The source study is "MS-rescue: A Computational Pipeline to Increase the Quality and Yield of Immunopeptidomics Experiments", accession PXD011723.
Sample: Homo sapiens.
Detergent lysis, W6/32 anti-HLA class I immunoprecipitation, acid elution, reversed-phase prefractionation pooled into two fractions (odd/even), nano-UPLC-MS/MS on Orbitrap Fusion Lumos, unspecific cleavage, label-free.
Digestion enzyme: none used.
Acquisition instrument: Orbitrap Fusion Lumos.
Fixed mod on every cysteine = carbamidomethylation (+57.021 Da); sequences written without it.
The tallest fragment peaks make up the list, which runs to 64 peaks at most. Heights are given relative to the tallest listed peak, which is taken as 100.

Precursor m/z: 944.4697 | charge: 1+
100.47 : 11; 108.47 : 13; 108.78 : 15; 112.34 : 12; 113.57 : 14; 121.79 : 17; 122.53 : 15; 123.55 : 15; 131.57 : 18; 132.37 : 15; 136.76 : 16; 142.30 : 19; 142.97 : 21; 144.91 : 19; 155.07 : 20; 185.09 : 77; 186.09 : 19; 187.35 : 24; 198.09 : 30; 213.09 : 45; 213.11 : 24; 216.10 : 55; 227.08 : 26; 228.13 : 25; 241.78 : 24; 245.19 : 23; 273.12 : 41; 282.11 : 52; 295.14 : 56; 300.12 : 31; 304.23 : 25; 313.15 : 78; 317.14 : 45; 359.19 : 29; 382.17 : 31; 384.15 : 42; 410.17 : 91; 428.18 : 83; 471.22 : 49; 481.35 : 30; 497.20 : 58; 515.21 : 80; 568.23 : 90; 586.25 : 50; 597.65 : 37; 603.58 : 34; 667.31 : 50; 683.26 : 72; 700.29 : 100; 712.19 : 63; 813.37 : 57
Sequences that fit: {"DPSQSANLL": 0.99}
PTMs: none; Mass error: +1.4 ppm; Share of listed intensity explained: 61%; Cleavages seen: 7 of 8; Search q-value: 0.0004; Protein match: Immunoglobulin G-binding protein A (spa, P38507); Measured neutral mass: 943.462 Da
Peak labels:
ion	m/z
b7+	700.29
b4-H2O+	410.17
b6-H2O+	568.23
b4+	428.18
b5+	515.21
int PSQ	313.15
a2+	185.09
b7-NH3+	683.26
b5-H2O+	497.20
b8+	813.37
int PSQ-H2O	295.14
int SQ	216.10
b6+	586.25
int PSQSA	471.22
b2+	213.09
int SAN	273.12
b3+	300.12
int SQ-H2O	198.09
int NL	228.13
y2+	245.19
int AN	186.09